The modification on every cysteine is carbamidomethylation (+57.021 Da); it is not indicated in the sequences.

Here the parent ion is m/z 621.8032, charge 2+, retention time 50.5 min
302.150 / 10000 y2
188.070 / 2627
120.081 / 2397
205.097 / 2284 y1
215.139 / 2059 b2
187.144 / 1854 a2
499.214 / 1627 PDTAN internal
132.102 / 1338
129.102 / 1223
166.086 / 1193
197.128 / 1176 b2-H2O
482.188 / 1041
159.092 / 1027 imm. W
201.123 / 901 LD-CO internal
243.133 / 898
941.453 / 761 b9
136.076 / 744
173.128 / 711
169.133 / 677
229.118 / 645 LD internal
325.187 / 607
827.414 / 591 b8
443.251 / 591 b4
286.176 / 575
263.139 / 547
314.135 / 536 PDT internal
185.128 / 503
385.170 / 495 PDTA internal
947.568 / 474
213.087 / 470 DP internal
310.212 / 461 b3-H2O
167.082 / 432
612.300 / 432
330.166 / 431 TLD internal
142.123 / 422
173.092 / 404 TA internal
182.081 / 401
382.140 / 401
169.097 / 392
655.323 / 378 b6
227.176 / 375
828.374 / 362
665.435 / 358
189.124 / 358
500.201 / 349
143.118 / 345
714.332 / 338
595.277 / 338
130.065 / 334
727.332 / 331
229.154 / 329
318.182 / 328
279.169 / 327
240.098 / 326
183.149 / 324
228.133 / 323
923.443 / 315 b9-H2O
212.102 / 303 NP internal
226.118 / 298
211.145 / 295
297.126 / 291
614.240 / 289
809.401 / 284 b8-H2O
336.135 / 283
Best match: ITLDPDTANPW
Conf.: 0.99
Modifications: none
Molecular formula: C56H83N13O19
Theoretical neutral mass: 1241.5928 Da
Bond coverage: 6 of 10
Source protein: E3 ubiquitin-protein ligase TRIM21 (TRIM21, P19474)
Residues: 289-299
Protein's organism: Homo sapiens
Measured neutral mass: 1241.592 Da

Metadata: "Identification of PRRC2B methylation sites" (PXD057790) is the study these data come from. Organism(s): Homo sapiens. Sample conditions: strain: HEK 293T; extract: chymotrypsin digest. Digestion of the proteins employed chymotrypsin. MS2 spectra: HCD, acquired on Q Exactive.